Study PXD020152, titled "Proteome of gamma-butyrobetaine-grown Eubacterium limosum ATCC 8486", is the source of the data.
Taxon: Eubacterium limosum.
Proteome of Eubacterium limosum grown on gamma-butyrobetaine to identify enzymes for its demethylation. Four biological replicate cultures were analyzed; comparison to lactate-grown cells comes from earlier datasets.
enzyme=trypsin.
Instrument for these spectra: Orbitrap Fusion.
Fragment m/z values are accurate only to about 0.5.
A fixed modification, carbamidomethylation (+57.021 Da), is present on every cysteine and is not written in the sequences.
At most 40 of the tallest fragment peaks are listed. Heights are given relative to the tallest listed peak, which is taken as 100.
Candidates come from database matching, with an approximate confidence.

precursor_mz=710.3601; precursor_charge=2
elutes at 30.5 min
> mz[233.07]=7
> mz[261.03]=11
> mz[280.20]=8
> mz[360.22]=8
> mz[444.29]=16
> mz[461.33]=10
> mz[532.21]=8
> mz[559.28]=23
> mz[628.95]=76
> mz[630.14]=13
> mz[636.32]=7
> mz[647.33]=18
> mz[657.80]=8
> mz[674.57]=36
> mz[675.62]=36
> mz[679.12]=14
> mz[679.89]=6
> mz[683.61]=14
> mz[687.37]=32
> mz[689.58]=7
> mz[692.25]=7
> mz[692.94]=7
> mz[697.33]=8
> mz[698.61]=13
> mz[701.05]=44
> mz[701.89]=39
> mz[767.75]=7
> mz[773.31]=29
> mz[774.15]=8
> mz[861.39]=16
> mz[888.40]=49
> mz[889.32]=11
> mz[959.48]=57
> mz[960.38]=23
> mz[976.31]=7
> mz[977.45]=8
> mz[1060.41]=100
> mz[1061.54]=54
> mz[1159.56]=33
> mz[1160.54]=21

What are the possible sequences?
- YPVTADVDDIVGR: secure, 99%

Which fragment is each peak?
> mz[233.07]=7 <a2>
> mz[261.03]=11 <b2>
> mz[280.20]=8 <?>
> mz[360.22]=8 <b3>
> mz[444.29]=16 <y4>
> mz[461.33]=10 <b4>
> mz[532.21]=8 <b5>
> mz[559.28]=23 <y5>
> mz[628.95]=76 <y12++>
> mz[630.14]=13 <?>
> mz[636.32]=7 <?>
> mz[647.33]=18 <b6>
> mz[657.80]=8 <?>
> mz[674.57]=36 <y6>
> mz[675.62]=36 <?>
> mz[679.12]=14 <?>
> mz[679.89]=6 <?>
> mz[683.61]=14 <?>
> mz[687.37]=32 <?>
> mz[689.58]=7 <?>
> mz[692.25]=7 <?>
> mz[692.94]=7 <?>
> mz[697.33]=8 <?>
> mz[698.61]=13 <?>
> mz[701.05]=44 <precursor-H2O++>
> mz[701.89]=39 <?>
> mz[767.75]=7 <?>
> mz[773.31]=29 <y7>
> mz[774.15]=8 <y7 isotope>
> mz[861.39]=16 <b8>
> mz[888.40]=49 <y8>
> mz[889.32]=11 <y8 isotope>
> mz[959.48]=57 <y9>
> mz[960.38]=23 <y9 isotope>
> mz[976.31]=7 <b9>
> mz[977.45]=8 <?>
> mz[1060.41]=100 <y10>
> mz[1061.54]=54 <y10 isotope>
> mz[1159.56]=33 <y11>
> mz[1160.54]=21 <y11 isotope>